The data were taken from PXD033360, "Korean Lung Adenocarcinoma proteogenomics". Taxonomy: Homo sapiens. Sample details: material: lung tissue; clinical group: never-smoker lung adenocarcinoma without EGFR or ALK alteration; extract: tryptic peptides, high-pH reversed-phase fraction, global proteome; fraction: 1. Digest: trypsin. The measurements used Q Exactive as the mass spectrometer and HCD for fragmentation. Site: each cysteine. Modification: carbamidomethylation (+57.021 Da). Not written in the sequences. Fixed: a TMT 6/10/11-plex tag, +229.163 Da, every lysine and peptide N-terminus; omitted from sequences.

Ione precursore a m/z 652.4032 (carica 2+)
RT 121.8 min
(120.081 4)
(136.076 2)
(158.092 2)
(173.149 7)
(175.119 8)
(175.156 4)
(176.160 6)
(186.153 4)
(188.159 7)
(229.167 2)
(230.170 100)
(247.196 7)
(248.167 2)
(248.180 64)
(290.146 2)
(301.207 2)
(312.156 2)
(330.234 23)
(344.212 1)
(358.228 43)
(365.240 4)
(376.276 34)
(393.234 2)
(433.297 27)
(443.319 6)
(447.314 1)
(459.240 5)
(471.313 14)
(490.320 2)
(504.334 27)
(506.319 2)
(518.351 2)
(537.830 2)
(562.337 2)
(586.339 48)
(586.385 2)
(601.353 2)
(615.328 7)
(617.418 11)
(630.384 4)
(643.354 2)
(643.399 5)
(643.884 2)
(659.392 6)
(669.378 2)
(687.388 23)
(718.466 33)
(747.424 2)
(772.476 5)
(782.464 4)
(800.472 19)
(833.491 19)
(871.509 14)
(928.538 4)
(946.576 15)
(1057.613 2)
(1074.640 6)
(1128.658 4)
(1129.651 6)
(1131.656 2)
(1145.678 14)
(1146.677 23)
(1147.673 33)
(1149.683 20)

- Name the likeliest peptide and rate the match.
  QIDTLAGK (99%)

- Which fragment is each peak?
  376.28 y1 +K
433.30 y2 +G
504.33 y3 +A
617.42 y4 +L
718.47 y5 +T
833.49 y6 +D
946.58 y7 +I
358.23 b1 +Q
471.31 b2 +I
586.34 b3 +D
687.39 b4 +T
800.47 b5 +L
871.51 b6 +A
928.54 b7 +G
669.38 b4-H2O
782.46 b5-H2O
330.23 a1
443.32 a2
659.39 a4
772.48 a5
643.40 prec-H2O^2
643.88 prec-NH3^2
230.17 whole tag

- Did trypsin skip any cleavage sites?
  Missed sites: 0.

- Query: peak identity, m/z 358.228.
  It is b1 at m/z 358.228: the first residue (Q), charge 1+.

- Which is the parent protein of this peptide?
  Intermediate conductance calcium-activated potassium channel protein 4 (KCNN4, O15554), residues 395 to 402.